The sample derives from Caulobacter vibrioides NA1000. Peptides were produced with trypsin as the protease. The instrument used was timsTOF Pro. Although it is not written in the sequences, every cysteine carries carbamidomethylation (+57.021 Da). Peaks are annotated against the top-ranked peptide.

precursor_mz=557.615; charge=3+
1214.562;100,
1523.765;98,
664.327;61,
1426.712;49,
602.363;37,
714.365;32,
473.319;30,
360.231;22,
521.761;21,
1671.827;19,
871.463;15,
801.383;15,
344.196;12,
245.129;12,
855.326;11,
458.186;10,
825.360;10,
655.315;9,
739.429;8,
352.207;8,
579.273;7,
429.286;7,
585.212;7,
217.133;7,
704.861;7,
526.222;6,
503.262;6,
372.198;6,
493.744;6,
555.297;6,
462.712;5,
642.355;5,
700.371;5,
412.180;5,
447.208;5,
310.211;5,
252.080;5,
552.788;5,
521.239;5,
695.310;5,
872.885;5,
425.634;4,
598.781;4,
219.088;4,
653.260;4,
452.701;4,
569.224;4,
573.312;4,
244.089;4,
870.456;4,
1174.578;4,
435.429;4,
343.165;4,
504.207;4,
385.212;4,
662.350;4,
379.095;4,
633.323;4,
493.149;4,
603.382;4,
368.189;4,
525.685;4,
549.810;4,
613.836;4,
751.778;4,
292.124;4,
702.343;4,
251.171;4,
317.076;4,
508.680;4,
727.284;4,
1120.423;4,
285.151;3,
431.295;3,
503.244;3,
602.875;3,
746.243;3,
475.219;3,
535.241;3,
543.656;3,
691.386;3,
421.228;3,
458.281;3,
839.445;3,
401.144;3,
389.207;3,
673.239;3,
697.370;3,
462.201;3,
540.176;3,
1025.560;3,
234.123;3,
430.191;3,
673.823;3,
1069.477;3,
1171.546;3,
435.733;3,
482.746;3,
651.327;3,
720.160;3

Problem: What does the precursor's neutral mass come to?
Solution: Neutral mass = 3 × (m/z − 1.00728) = 1669.823 Da.

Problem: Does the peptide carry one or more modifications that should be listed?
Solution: No.

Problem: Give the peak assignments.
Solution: y3 +GKR at 360.23, y4 +I at 473.32, y5 +E at 602.36, y6 +H at 739.43, y7 +M at 870.46, y7²⁺ at 435.73, y9²⁺ +GD at 521.76, y10²⁺ +D at 579.27, y11 +G at 1214.56, y12²⁺ +L at 664.33, y13 +V at 1426.71, y14 +P at 1523.77, b2 +FP at 245.13, b3 +V at 344.20, b8 at 801.38, b10 +MH at 1069.48, b10²⁺ at 535.24, y11-H2O²⁺ at 598.78, y12-H2O²⁺ at 655.32, y13-H2O²⁺ at 704.86, a2 at 217.13, PVL internal at 310.21

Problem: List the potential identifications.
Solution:
* FPVLGDGDMHEIGKR - firm, 99%

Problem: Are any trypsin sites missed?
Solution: 1; cleavage was missed after K14.

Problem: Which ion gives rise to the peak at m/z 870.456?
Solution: m/z 870.456 represents y7, namely the last 7 residues (MHEIGKR), charge 1+.